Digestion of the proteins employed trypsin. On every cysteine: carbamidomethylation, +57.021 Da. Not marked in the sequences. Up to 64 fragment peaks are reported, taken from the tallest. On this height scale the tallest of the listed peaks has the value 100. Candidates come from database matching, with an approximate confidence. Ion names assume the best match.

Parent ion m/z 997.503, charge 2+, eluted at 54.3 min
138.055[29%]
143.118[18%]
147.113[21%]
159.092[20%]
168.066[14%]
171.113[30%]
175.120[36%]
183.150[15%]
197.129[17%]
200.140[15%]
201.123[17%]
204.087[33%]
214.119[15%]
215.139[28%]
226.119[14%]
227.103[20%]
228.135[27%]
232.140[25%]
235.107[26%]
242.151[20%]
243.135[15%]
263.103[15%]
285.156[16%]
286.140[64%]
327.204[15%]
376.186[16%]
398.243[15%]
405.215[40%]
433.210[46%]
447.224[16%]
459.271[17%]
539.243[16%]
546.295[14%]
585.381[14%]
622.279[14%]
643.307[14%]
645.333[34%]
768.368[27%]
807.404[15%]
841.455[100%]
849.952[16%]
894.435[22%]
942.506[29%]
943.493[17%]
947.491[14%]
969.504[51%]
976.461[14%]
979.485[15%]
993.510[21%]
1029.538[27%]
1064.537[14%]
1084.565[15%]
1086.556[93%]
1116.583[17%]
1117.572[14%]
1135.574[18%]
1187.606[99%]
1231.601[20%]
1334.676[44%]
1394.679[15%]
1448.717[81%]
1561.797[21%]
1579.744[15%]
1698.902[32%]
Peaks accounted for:
- y1 +R, 175.120
- y2 +G, 232.140
- y4 +NI, 459.271
- y6 +GE, 645.333
- y8 +PV, 841.455
- y9 +T, 942.506
- y10 +S, 1029.538
- y11 +G, 1086.556
- y12 +T, 1187.606
- y13 +F, 1334.676
- y14 +N, 1448.717
- y15 +I, 1561.797
- b2 +AV, 171.113
- b3 +D, 286.140
- b4 +F, 433.210
- b5 +I, 546.295
- b7 +NF, 807.404
- b6-NH3, 643.307
- a2, 143.118
- a4, 405.215
- int. PV, 197.129
- int. IN-CO, 200.140
- int. IN, 228.135
- int. DF-CO, 235.107
- int. DF, 263.103
- int. NIG, 285.156
- int. DFI, 376.186
Candidate: AVDFINFTGSTPVGENIGR (confidence 99%)
Modifications: none
Calculated monoisotopic mass: 1992.9905 Da
Cleavages seen: 14 of 18
Measured neutral mass: 1992.991 Da